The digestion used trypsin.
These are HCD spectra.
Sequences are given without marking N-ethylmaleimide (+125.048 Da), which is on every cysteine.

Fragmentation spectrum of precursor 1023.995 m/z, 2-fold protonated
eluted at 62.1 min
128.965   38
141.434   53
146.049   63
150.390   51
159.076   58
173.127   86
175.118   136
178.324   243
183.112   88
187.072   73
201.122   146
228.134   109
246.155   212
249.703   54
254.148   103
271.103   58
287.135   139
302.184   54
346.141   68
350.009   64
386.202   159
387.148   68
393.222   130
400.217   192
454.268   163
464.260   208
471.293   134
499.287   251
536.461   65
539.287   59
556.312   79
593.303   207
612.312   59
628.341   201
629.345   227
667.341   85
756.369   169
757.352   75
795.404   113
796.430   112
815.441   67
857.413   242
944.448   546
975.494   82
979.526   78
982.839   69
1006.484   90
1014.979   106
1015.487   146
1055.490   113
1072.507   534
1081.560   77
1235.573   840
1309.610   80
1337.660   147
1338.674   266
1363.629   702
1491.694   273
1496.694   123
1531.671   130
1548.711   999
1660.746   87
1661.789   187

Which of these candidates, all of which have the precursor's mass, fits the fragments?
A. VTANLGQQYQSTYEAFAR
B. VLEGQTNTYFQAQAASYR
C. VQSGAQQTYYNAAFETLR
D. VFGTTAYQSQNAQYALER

Candidate A, VTANLGQQYQSTYEAFAR.

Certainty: very strong
Fragment annotation:
| m/z | ion |
|---|---|
| 173.127 | a_2 |
| 175.118 | y_1 |
| 183.112 | b_2-H2O |
| 201.122 | b_2 |
| 228.134 | int. NL |
| 246.155 | y_2 |
| 254.148 | b_3-H2O |
| 287.135 | int. TAN |
| 386.202 | b_4 |
| 393.222 | y_3 |
| 400.217 | int. TANL |
| 464.260 | y_4 |
| 471.293 | a_5 |
| 499.287 | b_5 |
| 539.287 | b_6-NH3 |
| 556.312 | b_6 |
| 593.303 | y_5 |
| 667.341 | b_7-NH3 |
| 756.369 | y_6 |
| 795.404 | b_8-NH3 |
| 857.413 | y_7 |
| 944.448 | y_8 |
| 975.494 | b_9 |
| 1014.979 | prec-H2O^2+ |
| 1015.487 | prec-NH3^2+ |
| 1055.490 | y_9-NH3 |
| 1072.507 | y_9 |
| 1235.573 | y_10 |
| 1363.629 | y_11 |
| 1491.694 | y_12 |
| 1531.671 | y_13-NH3 |
| 1548.711 | y_13 |
| 1661.789 | y_14 |